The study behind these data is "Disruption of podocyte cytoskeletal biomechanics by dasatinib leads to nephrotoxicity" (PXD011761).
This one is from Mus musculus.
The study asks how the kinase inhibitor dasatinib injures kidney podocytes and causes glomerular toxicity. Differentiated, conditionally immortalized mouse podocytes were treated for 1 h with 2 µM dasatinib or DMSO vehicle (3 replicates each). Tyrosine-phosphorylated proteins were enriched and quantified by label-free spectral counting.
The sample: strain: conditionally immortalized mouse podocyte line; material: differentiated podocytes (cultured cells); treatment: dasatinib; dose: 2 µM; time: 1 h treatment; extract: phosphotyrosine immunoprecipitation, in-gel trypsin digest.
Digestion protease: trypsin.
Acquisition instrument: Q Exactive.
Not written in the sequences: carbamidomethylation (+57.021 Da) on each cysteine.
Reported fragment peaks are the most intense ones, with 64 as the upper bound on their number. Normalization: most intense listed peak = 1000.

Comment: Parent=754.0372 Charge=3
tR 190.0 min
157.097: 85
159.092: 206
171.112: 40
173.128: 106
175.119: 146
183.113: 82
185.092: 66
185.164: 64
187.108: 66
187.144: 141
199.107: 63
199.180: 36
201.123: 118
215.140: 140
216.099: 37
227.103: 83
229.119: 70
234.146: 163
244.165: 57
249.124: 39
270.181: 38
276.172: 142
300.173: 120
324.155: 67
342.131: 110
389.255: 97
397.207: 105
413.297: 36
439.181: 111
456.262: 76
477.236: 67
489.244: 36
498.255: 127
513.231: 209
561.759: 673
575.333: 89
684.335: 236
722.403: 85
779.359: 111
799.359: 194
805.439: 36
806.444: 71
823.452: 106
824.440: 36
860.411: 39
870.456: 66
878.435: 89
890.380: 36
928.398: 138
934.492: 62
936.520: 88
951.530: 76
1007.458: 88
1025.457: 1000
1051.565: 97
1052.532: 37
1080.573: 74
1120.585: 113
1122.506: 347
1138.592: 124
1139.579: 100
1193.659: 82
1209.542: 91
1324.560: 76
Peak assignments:
234.146	y2 +SK
397.207	y3 +Y
199.107	y3^2+
498.255	y4 +T
684.335	y5 +W
799.359	y6 +D
928.398	y7 +E
1025.457	y8 +P
513.231	y8^2+
1122.506	y9 +P
561.759	y9^2+
1209.542	y10 +S
1324.560	y11 +D
276.172	b2 +FK
389.255	b3 +L
575.333	b4 +W
722.403	b5 +F
823.452	b6 +T
1051.565	b8 +LD
1138.592	b9 +S
1007.458	y8-18
805.439	b6-18
1120.585	b9-18
157.097	int(SP-28)
185.092	int(SP)
187.144	int(TL-28)
201.123	int(LD-28)
215.140	int(TL)
227.103	int(PE)
229.119	int(LD)
249.124	int(FT)
300.173	int(LW)
324.155	int(PPE)
342.131	int(PED)
439.181	int(PPED)
477.236	int(FTLD)
159.092	imm(W)
Candidate: FKLWFTLDSPPEDWTYSK (near certain)
Mods: none
Elemental formula: C110H150N22O30
Precursor mass error: +0.4 ppm
Share of listed intensity explained: 77%
From protein: NADH-cytochrome b5 reductase 1 (Cyb5r1, Q9DB73)
Position in protein: 237-254
Species: Mus musculus
Observed mass: 2259.090 Da
Order not fixed by the main ion series: F1-K2, S17-K18